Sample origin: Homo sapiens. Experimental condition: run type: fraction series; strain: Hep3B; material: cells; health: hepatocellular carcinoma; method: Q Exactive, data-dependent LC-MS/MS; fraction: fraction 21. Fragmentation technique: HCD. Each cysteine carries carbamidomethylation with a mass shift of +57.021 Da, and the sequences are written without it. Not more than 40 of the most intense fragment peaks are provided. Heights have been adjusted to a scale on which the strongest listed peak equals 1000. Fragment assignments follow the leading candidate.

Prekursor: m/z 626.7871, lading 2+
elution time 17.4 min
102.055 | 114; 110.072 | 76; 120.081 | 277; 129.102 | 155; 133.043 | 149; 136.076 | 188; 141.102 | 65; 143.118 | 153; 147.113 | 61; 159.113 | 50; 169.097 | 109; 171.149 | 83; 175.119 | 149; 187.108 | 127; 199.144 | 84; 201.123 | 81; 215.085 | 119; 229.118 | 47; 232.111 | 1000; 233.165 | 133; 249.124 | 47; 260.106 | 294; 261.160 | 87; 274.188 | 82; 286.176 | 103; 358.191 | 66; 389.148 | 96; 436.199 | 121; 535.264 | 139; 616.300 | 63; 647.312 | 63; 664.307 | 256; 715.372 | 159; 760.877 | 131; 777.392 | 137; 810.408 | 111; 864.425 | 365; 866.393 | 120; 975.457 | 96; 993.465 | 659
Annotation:
y1 +R	175.119
y3 +TC	436.199
y4 +V	535.264
y5 +E	664.307
y6 +L	777.392
y7 +S	864.425
y8 +E	993.465
b2 +CV	260.106
b3 +E	389.148
y8-18	975.457
a1	133.043
a2	232.111
internal-SL	201.123
internal-VE	229.118
Imm-E	102.055
Assignment: CVESLEVTCR [0.99]
PTMs: only the fixed ones
Elemental formula: C49H85N15O19S2
Mass error: +0.7 ppm
Explained intensity: 58%
Protein match: Glutamine--tRNA ligase (QARS1, P47897)
Protein positions: 657-666
Organism: Homo sapiens
Neutral mass: 1251.560 Da
Order not fixed by the main ion series: C1-V2, T8-C9